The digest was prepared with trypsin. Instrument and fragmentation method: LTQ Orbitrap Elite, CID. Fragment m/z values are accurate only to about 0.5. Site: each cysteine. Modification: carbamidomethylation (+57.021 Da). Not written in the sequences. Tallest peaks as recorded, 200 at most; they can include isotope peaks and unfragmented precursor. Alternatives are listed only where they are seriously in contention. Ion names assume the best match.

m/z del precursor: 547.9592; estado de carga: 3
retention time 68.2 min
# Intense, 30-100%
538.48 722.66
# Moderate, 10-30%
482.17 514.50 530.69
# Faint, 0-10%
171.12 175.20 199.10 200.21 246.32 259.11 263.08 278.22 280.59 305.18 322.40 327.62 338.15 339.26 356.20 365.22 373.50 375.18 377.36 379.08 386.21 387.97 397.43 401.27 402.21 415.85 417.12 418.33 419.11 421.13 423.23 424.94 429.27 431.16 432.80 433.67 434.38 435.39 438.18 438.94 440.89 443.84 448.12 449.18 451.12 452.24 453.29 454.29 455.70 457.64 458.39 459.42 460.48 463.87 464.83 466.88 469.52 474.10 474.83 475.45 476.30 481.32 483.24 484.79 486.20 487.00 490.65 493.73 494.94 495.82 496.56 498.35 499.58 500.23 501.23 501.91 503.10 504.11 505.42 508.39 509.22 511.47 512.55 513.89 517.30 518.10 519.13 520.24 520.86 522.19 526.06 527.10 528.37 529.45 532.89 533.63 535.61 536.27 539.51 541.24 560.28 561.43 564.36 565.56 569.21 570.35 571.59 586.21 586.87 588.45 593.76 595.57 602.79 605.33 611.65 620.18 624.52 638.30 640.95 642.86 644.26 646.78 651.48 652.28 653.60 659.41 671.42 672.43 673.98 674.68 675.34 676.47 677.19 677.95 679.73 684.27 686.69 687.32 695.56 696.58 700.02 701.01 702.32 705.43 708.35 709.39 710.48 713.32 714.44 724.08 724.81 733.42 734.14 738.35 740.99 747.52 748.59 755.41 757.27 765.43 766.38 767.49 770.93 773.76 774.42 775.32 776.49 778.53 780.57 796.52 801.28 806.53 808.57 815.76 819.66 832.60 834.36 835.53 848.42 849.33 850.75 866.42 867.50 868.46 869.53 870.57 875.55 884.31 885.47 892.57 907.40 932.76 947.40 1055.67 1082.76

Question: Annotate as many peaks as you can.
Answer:
171.12 → a2
199.10 → b2
438.18 → b4-H2O
482.17 → y13+++
514.50 → y14+++
560.28 → y5
561.43 → y5 isotope
673.98 → y12++
675.34 → y6
676.47 → y6 isotope
722.66 → y13++
774.42 → y7
775.32 → y7 isotope
868.46 → b8
869.53 → b8 isotope

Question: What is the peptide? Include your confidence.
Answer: TPPCADLLVDTGVKR (99%)

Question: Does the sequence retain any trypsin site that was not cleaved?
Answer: Total missed: 1 (after K14).

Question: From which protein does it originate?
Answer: Riboflavin biosynthesis protein RibD (HNR31_000058, A0A7W0BWE1), residues 82 to 96.

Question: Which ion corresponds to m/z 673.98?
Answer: The ion y12++ accounts for m/z 673.98: the last 12 residues (CADLLVDTGVKR), charge 2+.